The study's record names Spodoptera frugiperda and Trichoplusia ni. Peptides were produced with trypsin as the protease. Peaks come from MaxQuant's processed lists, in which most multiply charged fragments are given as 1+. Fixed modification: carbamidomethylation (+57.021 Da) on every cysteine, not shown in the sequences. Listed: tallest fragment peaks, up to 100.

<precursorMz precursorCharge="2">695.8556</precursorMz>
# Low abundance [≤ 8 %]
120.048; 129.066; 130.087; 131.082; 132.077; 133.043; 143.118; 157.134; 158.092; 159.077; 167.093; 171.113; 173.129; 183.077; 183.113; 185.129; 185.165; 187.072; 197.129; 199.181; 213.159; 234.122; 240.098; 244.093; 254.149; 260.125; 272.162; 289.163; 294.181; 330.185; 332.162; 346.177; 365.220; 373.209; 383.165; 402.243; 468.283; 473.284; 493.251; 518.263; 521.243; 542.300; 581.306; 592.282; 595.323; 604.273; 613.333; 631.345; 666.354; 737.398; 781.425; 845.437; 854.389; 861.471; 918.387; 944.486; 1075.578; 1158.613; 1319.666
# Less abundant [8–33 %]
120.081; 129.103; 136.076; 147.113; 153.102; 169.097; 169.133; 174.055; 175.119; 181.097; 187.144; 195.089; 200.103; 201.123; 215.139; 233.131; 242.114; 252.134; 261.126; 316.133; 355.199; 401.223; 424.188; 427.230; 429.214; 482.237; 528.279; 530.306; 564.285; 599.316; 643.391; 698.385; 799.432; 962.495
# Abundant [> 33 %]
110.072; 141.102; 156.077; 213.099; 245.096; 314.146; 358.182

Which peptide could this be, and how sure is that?
APM[+15.9949]LYTVATLTGH (99%)

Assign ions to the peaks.
y1: 156.077
y2: 213.099
y3: 314.146
y4: 427.230
y5: 528.279
y6: 599.316
y7: 698.385
y8: 799.432
y9: 962.495
y10: 1075.578
y12: 1319.666
b2: 169.097
b3: 316.133
b4: 429.214
b5: 592.282
y2-H2O: 195.089
y6-H2O: 581.306
y8-H2O: 781.425
y9-H2O: 944.486
y11-CH4SO: 1158.613
b3-CH4SO: 252.134
b4-CH4SO: 365.220
a2: 141.102
a4: 401.223
a5: 564.285
internal-TG-CO: 131.082
internal-VA-CO: 143.118
internal-TG: 159.077
internal-VA: 171.113
internal-TV-CO: 173.129
internal-TV-H2O: 183.113
internal-TL-CO: 187.144
internal-TL-H2O: 197.129
internal-TV: 201.123
internal-TL: 215.139
internal-M[+15.9949]L-CO: 233.131
internal-PM[+15.9949]: 245.096
internal-TVA-H2O: 254.149
internal-M[+15.9949]L: 261.126
internal-TVA: 272.162
internal-PM[+15.9949]L: 358.182
internal-TVAT: 373.209
internal-M[+15.9949]LY: 424.188
internal-PM[+15.9949]LY: 521.243
imm. H: 110.072
imm. Y: 136.076

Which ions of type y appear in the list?
y1, y2, y3, y4, y5, y6, y7, y8, y9, y10 and y12.

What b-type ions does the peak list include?
b2, b3, b4 and b5.

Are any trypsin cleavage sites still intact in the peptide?
None were missed.